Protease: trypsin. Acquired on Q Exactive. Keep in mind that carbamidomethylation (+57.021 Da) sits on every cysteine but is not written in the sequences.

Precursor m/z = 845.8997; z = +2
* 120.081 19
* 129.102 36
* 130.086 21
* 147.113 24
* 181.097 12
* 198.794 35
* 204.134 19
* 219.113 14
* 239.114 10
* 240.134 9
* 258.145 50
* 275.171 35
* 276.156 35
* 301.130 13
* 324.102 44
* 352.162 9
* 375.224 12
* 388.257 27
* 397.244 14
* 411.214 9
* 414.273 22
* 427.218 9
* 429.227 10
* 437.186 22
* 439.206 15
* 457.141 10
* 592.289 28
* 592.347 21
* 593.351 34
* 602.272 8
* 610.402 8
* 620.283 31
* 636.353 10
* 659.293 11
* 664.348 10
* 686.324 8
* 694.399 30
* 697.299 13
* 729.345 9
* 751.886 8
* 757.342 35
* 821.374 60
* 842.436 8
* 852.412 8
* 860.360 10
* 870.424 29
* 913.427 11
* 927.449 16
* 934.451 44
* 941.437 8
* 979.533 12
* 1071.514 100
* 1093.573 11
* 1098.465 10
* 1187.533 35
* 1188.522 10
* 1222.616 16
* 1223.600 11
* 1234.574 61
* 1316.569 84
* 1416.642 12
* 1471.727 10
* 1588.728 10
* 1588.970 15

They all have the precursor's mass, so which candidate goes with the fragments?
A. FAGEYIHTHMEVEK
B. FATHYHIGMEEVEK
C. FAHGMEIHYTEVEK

Answer B: FATHYHIGMEEVEK.

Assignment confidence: very high, 99%
What each peak is:
| m/z | ion |
|---|---|
| 147.113 | y1+ |
| 276.156 | y2+ |
| 375.224 | y3+ |
| 821.374 | y7+ |
| 934.451 | y8+ |
| 1071.514 | y9+ |
| 1234.574 | y10+ |
| 686.324 | y11++ |
| 219.113 | b2+ |
| 620.283 | b5+ |
| 757.342 | b6+ |
| 870.424 | b7+ |
| 927.449 | b8+ |
| 1187.533 | b10+ |
| 1316.569 | b11+ |
| 129.102 | y1-H2O+ |
| 130.086 | y1-NH3+ |
| 258.145 | y2-H2O+ |
| 439.206 | b4-H2O+ |
| 602.272 | b5-H2O+ |
| 852.412 | b7-H2O+ |
| 592.289 | a5+ |
| 729.345 | a6+ |
| 842.436 | a7+ |
| 239.114 | internal-TH |
| 301.130 | internal-HY |
| 120.081 | Imm-F |